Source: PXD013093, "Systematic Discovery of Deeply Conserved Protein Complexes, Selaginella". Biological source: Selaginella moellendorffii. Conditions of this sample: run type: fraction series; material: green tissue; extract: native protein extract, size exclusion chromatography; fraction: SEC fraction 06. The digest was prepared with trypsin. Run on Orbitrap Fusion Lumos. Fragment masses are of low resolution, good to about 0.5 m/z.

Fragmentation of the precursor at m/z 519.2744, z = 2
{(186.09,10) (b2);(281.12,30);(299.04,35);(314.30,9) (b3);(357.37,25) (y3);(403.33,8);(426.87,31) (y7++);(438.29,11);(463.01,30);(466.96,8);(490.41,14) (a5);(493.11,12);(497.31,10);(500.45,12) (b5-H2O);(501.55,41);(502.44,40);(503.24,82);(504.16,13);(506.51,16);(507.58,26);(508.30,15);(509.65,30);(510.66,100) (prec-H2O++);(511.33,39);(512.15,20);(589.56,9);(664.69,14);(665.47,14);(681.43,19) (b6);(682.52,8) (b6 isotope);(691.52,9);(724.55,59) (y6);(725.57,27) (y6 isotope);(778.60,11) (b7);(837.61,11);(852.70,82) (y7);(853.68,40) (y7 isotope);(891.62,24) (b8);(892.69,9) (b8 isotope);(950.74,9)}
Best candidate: GQQGFYPIK - almost certain
Modified residues: none
Elemental formula: C49H72N12O13
Theoretical neutral mass: 1036.5342 Da
Mass error: +0.1 ppm
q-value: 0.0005
Neutral mass: 1036.534 Da
Residues the ladder does not order: G1-Q2, G4-Y6